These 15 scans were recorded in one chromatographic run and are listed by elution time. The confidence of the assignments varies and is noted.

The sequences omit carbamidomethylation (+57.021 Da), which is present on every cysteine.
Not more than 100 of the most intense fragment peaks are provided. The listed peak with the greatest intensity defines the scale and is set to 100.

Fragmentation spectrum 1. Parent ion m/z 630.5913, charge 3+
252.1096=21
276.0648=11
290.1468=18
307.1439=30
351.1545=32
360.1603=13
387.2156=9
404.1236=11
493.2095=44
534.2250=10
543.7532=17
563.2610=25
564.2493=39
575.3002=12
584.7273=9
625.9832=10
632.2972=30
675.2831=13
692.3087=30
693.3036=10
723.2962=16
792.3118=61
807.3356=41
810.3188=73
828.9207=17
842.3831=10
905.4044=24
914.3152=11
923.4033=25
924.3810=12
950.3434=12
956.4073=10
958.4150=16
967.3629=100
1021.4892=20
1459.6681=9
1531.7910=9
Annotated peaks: b2 252.1096, internal DC 276.0648, y2 307.1439, internal CDQ 404.1236, y4 493.2095, b5 563.2610, y5 564.2493, y6-17 675.2831, y6 692.3087, b6 723.2962, b14^2+ 792.3118, y7 807.3356, b7 810.3188, b8-18 905.4044, b8 923.4033, y8-17 950.3434, y8 967.3629
Match: NHPVDCSICDQAGECK, probability 0.99
Intensity explained: 67%
Termini: one end was not made by the enzyme

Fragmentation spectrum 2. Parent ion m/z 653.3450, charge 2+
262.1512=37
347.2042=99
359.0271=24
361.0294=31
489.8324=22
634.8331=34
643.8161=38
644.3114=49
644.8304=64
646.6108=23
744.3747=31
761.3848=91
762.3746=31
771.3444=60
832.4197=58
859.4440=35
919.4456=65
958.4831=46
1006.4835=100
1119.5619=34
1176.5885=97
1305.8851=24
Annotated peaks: y3 347.2042, b8 744.3747, y7 761.3848, y8 832.4197, y9 919.4456, b10 958.4831, y10 1006.4835, y11 1119.5619, y12 1176.5885
Match: KGLSSAAEVDTAR picked at isotope +1, probability 0.99
Intensity explained: 57%

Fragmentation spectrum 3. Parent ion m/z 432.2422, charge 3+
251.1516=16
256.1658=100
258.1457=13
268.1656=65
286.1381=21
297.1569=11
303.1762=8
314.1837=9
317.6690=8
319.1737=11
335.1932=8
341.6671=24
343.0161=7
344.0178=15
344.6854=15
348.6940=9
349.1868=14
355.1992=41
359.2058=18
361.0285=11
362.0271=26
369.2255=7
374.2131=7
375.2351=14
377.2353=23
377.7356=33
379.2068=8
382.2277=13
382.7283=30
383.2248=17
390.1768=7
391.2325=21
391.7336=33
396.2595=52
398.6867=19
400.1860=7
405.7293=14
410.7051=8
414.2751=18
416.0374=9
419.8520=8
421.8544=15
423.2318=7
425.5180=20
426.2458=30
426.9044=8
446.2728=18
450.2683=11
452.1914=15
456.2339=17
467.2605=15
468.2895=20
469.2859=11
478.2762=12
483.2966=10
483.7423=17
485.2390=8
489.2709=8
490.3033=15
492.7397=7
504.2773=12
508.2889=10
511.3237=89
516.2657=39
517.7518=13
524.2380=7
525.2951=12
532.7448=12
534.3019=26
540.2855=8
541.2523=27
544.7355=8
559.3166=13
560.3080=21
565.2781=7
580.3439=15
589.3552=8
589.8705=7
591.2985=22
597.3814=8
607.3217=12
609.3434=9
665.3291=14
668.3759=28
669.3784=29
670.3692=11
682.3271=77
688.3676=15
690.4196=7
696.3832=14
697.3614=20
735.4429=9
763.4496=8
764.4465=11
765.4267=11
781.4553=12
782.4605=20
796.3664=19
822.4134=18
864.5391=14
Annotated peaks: y7^2+ 349.1868, b7-18^2+ 359.2058, y8^2+ 405.7293, precursor-18^3+ 426.2458, b5-18 467.2605, y5 489.2709, b11-18^2+ 516.2657, y11-18^2+ 525.2951, y11^2+ 534.3019, y6 560.3080, b6-18 580.3439, y7 697.3614
Match: QVGTVIHAGAN(deam)VK, probability 0.35

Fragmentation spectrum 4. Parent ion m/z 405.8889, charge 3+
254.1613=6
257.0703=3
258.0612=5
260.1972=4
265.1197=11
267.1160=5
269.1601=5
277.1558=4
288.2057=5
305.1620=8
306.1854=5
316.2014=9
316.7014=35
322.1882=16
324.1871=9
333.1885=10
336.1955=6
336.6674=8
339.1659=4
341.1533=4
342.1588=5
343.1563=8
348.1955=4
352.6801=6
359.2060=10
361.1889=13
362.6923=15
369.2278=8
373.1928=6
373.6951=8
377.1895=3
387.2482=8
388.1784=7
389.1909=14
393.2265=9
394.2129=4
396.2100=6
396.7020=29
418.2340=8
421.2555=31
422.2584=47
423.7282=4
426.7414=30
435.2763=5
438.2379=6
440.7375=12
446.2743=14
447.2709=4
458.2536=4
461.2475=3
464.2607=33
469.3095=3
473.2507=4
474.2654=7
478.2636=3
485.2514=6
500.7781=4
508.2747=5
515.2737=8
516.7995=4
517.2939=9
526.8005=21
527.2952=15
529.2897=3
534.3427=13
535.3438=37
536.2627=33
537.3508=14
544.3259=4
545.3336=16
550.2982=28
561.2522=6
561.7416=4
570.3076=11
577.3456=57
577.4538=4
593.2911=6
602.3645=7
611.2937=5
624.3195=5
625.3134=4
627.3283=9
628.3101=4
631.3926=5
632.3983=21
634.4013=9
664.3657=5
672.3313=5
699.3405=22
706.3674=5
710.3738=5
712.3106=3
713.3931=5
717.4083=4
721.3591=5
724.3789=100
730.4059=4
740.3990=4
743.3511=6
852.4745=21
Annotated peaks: b2 265.1197, y3 336.1955, internal HFG 342.1588, y7^2+ 362.6923, y8-17^2+ 418.2340, y8^2+ 426.7414, b8^2+ 440.7375, y4 473.2507, y10^2+ 526.8005, internal PGPHF 536.2627, y5 570.3076, y6 627.3283, y7 724.3789, y8 852.4745
Match: YTVKPGPHFGL, probability 0.99
Intensity explained: 26%
Termini: one end was not made by the enzyme

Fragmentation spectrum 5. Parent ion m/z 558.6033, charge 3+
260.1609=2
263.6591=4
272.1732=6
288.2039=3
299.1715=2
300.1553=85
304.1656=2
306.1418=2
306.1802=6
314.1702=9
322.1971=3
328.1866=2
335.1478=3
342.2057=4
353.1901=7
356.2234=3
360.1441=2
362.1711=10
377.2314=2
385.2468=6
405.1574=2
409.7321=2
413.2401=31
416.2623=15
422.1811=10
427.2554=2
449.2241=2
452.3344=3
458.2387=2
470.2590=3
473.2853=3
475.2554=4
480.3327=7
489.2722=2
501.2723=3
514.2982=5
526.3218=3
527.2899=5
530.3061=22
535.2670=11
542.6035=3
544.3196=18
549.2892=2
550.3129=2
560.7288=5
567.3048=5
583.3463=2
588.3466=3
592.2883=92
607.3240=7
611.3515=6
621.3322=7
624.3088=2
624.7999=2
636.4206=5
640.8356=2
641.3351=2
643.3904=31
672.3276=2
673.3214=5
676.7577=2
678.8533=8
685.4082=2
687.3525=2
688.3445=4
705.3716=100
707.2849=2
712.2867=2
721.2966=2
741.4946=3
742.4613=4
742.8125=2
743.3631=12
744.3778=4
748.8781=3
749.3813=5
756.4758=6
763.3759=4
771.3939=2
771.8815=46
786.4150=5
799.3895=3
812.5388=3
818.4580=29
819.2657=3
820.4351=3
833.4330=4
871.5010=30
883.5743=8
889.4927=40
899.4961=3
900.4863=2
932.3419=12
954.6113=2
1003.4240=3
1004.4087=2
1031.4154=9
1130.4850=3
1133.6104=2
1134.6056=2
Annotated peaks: y6^2+ 322.1971, y4 416.2623, y5-17 527.2899, y5 544.3196, y6 643.3904, y12^2+ 678.8533, y7 742.4613, y13^2+ 743.3631, y14-17^2+ 763.3759, y14^2+ 771.8815, b7 819.2657, b8 932.3419, a9 1003.4240, b9 1031.4154, b10 1130.4850
Match: MGEDNYSLVVQGLAR with a sodium ion in place of a proton (+21.982 Da); the site is not settled, probability 0.90

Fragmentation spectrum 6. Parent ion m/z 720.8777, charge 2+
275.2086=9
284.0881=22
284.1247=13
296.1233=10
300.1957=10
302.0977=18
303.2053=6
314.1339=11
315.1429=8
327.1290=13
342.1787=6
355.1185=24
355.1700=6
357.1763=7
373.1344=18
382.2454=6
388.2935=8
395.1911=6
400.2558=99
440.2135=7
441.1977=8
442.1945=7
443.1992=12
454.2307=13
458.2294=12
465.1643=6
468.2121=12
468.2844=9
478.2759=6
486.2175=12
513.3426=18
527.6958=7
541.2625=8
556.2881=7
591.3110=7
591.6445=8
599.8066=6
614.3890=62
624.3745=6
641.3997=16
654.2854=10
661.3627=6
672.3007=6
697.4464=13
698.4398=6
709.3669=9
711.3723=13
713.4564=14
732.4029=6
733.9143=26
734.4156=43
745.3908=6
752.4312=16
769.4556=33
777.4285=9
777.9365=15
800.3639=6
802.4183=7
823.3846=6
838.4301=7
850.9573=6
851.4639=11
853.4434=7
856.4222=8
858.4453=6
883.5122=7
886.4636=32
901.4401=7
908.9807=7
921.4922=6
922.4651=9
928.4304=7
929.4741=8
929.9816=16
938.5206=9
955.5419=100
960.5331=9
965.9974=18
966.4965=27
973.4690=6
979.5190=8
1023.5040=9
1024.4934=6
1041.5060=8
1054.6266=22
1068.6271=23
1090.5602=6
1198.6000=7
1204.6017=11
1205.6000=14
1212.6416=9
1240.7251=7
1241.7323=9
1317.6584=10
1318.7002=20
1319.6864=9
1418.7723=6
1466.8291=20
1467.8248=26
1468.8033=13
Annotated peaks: b3-18 284.0881, b3 302.0977, y3 303.2053, internal GDAL 357.1763, b4 373.1344, y4-18 382.2454, y4 400.2558, a5 458.2294, b5-18 468.2121, y8^2+ 478.2759, b5 486.2175, y5 513.3426, internal LWQQ 556.2881, y6-17 624.3745, y6 641.3997, b6-18 654.2854, b6 672.3007, y7-17 752.4312, y7 769.4556, b7 800.3639, b8 928.4304, y8-17 938.5206, y8 955.5419, b9-18 1023.5040, b9-17 1024.4934, b9 1041.5060, y9 1068.6271
Match: EGDALWQQLPVGK, probability 0.99
Intensity explained: 37%
Termini: one end was not made by the enzyme

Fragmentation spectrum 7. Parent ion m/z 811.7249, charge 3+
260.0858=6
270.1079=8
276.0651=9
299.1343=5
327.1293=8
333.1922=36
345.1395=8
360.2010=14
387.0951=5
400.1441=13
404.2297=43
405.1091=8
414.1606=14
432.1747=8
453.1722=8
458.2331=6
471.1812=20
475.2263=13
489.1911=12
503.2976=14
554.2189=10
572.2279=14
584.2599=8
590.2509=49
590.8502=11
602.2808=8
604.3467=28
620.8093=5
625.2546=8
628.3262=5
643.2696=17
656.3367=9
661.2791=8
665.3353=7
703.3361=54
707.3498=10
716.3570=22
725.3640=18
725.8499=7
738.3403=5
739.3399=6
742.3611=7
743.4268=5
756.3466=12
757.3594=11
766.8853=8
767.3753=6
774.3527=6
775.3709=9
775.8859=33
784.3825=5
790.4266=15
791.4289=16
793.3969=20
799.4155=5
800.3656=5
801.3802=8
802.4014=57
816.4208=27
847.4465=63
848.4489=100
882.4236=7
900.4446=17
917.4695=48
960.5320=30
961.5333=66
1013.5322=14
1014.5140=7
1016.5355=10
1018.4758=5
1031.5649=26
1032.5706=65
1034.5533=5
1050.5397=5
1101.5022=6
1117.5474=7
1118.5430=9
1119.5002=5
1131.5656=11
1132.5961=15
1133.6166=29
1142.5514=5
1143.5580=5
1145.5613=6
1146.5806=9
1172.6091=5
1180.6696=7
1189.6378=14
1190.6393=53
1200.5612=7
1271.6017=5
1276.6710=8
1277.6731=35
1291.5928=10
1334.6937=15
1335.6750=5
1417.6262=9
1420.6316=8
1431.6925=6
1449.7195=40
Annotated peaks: y3 360.2010, y4 475.2263, y5 590.2509, y6 703.3361, y13^2+ 767.3753, y7 816.4208, b11-18 882.4236, b11 900.4446, y8 917.4695, b12 1013.5322, y9 1016.5355, y10 1131.5656, y11 1291.5928, b15 1417.6262, y12 1420.6316
Match: IVN(deam)GAASGASAIECDVTLLDDQGR, probability 0.85
Intensity explained: 18%

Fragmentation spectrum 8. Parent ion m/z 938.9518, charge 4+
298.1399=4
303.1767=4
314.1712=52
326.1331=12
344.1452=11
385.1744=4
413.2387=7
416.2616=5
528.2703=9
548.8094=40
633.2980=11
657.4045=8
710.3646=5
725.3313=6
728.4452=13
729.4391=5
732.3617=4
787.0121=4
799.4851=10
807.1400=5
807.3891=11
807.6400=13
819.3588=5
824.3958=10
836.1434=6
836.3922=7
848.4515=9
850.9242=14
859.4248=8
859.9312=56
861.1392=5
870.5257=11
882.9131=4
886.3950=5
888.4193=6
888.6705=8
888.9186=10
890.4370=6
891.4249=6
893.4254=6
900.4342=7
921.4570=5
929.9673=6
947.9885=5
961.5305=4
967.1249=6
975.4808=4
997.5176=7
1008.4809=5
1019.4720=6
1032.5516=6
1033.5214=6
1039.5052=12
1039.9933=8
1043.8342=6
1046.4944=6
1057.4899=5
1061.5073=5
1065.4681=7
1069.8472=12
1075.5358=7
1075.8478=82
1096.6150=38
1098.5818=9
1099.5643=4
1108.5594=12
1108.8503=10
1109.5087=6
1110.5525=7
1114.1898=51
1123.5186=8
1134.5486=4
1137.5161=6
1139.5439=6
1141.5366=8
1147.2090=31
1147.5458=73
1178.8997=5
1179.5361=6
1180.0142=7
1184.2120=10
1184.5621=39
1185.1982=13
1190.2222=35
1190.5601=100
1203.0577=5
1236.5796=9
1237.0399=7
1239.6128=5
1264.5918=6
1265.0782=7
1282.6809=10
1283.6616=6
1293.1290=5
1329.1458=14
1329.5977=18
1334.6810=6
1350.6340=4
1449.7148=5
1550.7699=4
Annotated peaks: internal PEA 298.1399, y2 303.1767, b3 314.1712, internal EVD-18 326.1331, internal EVD 344.1452, b4 413.2387, y3 416.2616, b5 528.2703, y10^2+ 548.8094, y5 657.4045, y6 728.4452, y7 799.4851, y8 870.5257, b24^3+ 886.3950, y29^3+ 1075.8478, y10 1096.6150, y30^3+ 1114.1898, y31^3+ 1147.2090, y31^3+ M+1 1147.5458, b21^2+ 1179.5361, y32^3+ 1190.2222, y32^3+ M+1 1190.5601, y22-18^2+ 1236.5796, b23^2+ 1264.5918, y12 1282.6809, y26^2+ 1449.7148
Match: AIEVDPTEAEAHRDAALCQLELGEPEAAAQLLQR with a calcium ion in place of two protons (+37.947 Da) (unlocalised), probability 0.40

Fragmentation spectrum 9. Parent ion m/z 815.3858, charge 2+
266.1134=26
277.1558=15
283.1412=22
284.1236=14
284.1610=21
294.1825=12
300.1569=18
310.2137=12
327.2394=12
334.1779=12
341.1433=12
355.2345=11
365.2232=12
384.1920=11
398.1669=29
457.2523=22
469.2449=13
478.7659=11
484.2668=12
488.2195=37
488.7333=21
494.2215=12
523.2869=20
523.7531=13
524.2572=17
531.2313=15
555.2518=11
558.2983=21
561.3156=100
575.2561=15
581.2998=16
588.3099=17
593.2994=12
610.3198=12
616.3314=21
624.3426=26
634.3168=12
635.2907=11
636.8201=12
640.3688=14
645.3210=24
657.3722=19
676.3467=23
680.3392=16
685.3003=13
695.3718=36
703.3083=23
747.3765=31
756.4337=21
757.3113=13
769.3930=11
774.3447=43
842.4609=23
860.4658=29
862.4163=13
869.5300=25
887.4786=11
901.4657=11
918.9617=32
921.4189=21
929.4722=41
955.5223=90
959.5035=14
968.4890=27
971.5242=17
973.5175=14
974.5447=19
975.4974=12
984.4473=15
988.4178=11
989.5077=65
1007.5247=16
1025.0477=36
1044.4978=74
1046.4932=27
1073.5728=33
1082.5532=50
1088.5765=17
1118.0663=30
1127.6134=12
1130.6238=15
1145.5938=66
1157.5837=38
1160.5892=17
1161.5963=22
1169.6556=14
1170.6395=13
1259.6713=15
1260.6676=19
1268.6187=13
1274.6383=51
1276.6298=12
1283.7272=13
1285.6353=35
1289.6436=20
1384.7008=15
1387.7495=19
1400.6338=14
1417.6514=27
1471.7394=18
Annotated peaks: b2 277.1558, y3 284.1610, b3 334.1779, b8 984.4473, b12-17 1400.6338, b12 1417.6514
Match: YIGYFPENFSQAPP, probability 0.45

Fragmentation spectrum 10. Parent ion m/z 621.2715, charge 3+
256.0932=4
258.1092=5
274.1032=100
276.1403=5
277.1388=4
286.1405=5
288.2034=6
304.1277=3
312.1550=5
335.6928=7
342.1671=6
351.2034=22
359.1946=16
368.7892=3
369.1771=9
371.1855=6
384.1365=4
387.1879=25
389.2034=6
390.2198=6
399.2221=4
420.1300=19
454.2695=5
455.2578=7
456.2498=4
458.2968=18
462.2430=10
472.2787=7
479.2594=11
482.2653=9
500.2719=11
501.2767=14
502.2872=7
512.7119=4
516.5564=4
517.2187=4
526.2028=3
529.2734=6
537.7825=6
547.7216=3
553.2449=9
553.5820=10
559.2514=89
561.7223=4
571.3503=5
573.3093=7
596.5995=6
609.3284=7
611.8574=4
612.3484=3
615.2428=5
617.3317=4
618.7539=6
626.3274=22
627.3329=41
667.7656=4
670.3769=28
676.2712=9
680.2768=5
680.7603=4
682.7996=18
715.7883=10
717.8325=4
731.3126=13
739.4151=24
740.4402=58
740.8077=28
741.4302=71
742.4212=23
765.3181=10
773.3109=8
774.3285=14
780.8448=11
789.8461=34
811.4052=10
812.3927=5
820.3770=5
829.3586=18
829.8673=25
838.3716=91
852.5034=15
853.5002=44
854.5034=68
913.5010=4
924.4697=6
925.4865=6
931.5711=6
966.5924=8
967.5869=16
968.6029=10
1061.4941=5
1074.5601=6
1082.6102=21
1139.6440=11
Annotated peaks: y15^3+ 559.2514, y5 609.3284, y12^2+ 682.7996, y13-18^2+ 731.3126, y14-18^2+ 780.8448, y14^2+ 789.8461, y7 811.4052, y15-18^2+ 829.3586, y15-17^2+ 829.8673, y15^2+ 838.3716, y8 924.4697
Match: GEPVDGMDVLAMYEAVK plus a calcium ion in place of two protons (+37.947 Da), site not determined, probability 0.25

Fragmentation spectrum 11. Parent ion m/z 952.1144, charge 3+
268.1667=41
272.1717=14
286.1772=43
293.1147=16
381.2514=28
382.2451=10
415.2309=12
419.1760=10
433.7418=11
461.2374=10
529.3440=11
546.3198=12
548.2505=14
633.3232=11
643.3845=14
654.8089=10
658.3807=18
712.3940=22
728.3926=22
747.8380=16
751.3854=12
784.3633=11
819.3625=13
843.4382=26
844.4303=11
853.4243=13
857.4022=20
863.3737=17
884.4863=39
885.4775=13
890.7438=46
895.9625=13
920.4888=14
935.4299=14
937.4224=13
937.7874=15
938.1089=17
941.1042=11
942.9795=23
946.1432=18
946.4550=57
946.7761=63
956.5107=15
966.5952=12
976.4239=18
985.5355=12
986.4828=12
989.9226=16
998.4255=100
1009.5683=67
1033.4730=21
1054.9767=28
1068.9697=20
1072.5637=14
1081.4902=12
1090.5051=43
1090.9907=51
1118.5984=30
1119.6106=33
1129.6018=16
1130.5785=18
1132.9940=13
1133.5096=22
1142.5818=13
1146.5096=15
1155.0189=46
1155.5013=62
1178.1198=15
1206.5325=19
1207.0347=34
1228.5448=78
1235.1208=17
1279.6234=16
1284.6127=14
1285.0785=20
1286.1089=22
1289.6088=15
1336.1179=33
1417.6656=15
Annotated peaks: b3-18 268.1667, b3 286.1772, b4-18 381.2514, y7-18^2+ 433.7418, internal LFEA 461.2374, y4 529.3440, b5 546.3198, y5 658.3807, b7-18 728.3926, y16-18^2+ 857.4022, y7 884.4863, y24^3+ 890.7438, precursor-17^3+ 946.4550, y8 985.5355, y18-17^2+ 989.9226, y18^2+ 998.4255, y19^2+ 1054.9767, y9 1072.5637, y20-18^2+ 1081.4902, y20^2+ 1090.5051, y10 1129.6018, y21-17^2+ 1146.5096, y21^2+ 1155.0189, y22^2+ 1228.5448, y23^2+ 1285.0785, y11 1289.6088, y13 1417.6656
Match: ALTLFEALPEGQEGACGSTPEEQLLR, carrying a potassium ion in place of a proton (+37.956 Da) at an undetermined site, probability 0.90

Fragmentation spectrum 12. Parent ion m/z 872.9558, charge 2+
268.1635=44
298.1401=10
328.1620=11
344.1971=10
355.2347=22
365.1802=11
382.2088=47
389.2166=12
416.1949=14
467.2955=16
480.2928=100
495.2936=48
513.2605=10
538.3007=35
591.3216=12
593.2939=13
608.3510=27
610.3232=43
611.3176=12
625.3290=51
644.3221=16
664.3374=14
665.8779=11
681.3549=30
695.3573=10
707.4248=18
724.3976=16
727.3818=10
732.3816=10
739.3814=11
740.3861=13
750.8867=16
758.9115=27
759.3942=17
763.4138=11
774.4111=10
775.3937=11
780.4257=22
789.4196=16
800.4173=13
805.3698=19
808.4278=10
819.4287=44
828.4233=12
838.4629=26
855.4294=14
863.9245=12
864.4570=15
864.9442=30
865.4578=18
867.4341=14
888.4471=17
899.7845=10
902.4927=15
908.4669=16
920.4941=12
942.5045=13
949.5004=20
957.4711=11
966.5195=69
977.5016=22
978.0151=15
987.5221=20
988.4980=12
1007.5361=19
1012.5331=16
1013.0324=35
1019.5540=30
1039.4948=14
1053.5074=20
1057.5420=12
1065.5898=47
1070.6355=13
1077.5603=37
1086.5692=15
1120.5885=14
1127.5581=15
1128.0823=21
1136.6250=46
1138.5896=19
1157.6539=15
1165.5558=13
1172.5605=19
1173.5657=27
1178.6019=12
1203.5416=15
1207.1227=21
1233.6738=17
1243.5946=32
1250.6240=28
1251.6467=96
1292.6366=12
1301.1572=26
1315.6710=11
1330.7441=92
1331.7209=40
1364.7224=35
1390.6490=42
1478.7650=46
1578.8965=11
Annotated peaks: y3 328.1620, b4 355.2347, y5 538.3007, y6 625.3290, y7 724.3976, y9 942.5045, y10 1057.5420, b11 1120.5885, y11 1172.5605, y11 M+1 1173.5657, y12 1243.5946, y13 1390.6490
Match: GAILFADDAFVSPLHAT, probability 0.90
Intensity explained: 13%
Termini: one end was not made by the enzyme

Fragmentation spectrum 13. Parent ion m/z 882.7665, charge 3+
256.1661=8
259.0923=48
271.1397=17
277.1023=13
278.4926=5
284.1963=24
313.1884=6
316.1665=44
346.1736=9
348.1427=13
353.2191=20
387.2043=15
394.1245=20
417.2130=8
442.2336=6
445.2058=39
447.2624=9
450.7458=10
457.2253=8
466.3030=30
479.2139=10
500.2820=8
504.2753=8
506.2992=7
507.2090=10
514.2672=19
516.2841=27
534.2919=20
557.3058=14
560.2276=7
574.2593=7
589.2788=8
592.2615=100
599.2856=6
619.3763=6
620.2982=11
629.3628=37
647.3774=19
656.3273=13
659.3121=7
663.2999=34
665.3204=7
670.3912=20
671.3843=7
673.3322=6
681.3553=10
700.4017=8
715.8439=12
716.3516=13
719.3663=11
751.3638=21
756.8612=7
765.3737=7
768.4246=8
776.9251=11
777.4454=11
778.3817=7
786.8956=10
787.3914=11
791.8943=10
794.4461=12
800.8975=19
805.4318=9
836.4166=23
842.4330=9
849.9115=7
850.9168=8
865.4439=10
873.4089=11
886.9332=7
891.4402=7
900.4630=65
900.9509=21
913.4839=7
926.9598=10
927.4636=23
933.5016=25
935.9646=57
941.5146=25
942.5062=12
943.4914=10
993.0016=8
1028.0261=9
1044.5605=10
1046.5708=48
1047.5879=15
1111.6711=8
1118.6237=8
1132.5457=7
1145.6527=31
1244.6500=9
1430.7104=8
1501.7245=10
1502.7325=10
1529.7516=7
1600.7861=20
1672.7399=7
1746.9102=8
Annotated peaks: internal AIA 256.1661, y2-18 259.0923, internal AQA 271.1397, y2 277.1023, internal LAV 284.1963, internal QAI 313.1884, internal APF 316.1665, y3 348.1427, internal AIAP 353.2191, internal APFA 387.2043, internal QELA 442.2336, y5 592.2615, y6 663.2999, b13^2+ 715.8439, b13^2+ M+1 716.3516, b14^2+ 751.3638, b15-18^2+ 791.8943, b15^2+ 800.8975, b16^2+ 836.4166, b17-18^2+ 891.4402, b18-18^2+ 926.9598, b18-18^2+ M+1 927.4636, b18^2+ 935.9646, b20^2+ 1028.0261, b14 1501.7245, b14 M+1 1502.7325, b15 1600.7861
Match: ATN(deam)SELSEARQELAVAQAIAPFAEE, probability 0.70 or ATNSELSEARQ(deam)ELAVAQAIAPFAEE, probability 0.05
The site of the modification is ambiguous.

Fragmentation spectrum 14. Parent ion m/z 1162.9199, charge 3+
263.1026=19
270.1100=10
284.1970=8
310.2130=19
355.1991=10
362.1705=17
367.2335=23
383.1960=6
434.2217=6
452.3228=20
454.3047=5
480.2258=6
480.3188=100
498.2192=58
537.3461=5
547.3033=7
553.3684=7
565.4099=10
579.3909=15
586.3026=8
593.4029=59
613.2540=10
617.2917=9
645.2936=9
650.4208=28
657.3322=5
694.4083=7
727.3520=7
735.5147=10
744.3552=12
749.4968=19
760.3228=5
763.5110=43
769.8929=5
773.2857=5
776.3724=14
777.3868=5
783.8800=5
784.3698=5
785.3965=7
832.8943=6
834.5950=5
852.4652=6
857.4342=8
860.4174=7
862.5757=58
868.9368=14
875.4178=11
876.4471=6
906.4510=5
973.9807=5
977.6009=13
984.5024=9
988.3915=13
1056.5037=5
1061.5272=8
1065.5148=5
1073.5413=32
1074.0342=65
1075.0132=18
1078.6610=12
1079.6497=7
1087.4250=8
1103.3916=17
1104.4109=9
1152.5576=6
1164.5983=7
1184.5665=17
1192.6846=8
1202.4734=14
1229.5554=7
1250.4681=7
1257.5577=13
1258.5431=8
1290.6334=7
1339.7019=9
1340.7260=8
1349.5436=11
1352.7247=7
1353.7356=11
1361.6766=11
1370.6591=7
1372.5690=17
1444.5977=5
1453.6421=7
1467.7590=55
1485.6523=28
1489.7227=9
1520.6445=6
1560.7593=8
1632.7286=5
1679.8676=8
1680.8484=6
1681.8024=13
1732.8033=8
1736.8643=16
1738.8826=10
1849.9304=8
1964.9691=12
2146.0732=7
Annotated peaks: a3 284.1970, y3 434.2217, y4 547.3033, y5-17 645.2936, y6 776.3724, b9 852.4652, y7-18 857.4342, y8 1061.5272, y19^2+ 1073.5413, y19^2+ M+1 1074.0342, b12-17 1152.5576, y10 1290.6334, b14 1339.7019, y11 1361.6766, y12 1489.7227, y13 1560.7593, b18-18 1679.8676, b18-17 1680.8484, y19 2146.0732
Match: LTPQQAAAAMSVAVPGFGNLAQAQTWVNDICVR picked at isotope +2, probability 0.75 or LTPQQAAAAMSVAVPGFGN(deam)LAQAQTWVNDICVR picked at isotope +1, probability 0.15
A deamidated peptide is hard to tell from a heavier isotope of the unmodified one.

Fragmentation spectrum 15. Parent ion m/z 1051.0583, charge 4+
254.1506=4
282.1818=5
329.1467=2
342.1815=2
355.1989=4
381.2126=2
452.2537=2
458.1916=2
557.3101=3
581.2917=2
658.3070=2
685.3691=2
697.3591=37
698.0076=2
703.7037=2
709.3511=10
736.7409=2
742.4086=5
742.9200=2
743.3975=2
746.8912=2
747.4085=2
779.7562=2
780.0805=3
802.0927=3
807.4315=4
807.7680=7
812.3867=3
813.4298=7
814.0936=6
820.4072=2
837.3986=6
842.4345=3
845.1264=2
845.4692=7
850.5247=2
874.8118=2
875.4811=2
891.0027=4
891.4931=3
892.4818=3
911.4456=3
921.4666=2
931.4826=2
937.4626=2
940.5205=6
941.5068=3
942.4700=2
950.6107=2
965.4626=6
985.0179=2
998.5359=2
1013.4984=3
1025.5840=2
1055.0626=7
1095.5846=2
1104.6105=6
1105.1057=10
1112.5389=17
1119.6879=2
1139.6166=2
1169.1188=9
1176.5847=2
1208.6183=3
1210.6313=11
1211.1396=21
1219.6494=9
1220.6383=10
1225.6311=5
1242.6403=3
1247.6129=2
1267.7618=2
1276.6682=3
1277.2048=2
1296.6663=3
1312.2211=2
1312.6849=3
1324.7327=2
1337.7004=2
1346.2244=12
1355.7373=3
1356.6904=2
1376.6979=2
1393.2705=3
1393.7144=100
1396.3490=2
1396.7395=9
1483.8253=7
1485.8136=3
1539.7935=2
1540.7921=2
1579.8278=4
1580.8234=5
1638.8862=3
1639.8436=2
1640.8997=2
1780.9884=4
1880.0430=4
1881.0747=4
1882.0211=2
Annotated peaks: internal PAI 282.1818, internal VNN(deam) 329.1467, internal PPF 342.1815, internal ASVP 355.1989, y3 381.2126, y4 452.2537, internal NN(deam)VE 458.1916, internal PAIFQ 557.3101, y5 581.2917, internal PAIFQQ 685.3691, y13^2+ 697.3591, y7 709.3511, b14^2+ 742.4086, y14^2+ 746.8912, y8 837.3986, b8 850.5247, b17^2+ 891.0027, b18^2+ 940.5205, y9 965.4626, b20^2+ 1055.0626, b21-18^2+ 1095.5846, b21^2+ 1104.6105, b21^2+ M+1 1105.1057, y10 1112.5389, b11 1119.6879, b22^2+ 1169.1188, y11-17 1208.6183, b23-18^2+ 1210.6313, y23^2+ 1211.1396, b23^2+ 1219.6494, y11 1225.6311, y12 1296.6663, b26-18^2+ 1346.2244, y13-17 1376.6979, y13 1393.7144, b14 1483.8253, y15 1579.8278, y15 M+1 1580.8234, b17 1780.9884, b18 1880.0430
Match: LKPPFPAVVGLFGCPTVVNN(deam)VETLASVPAIFQQGAEAYAK, probability 0.50 or LKPPFPAVVGLFGCPTVVN(deam)NVETLASVPAIFQQGAEAYAK, probability 0.45
The site of the modification is ambiguous.

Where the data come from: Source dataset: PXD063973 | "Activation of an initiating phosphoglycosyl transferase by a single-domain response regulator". Sample source (organism): Myxococcus xanthus DK 1622. The study asks how the phosphorylated single-domain response regulator EpsW activates exopolysaccharide biosynthesis in Myxococcus xanthus. It compares whole-cell proteomes of an epsW deletion mutant and wild type, and uses MiniTurbo proximity labelling (mTurbo-EpsW versus an sfGFP-mTurbo control) in wild type, difE and difD difG mutant backgrounds to find EpsW interaction partners. Experimental condition: strain: DK1622 background; material: cells. The digestion used trypsin. Recorded with HCD fragmentation (instrument: Orbitrap Exploris 480).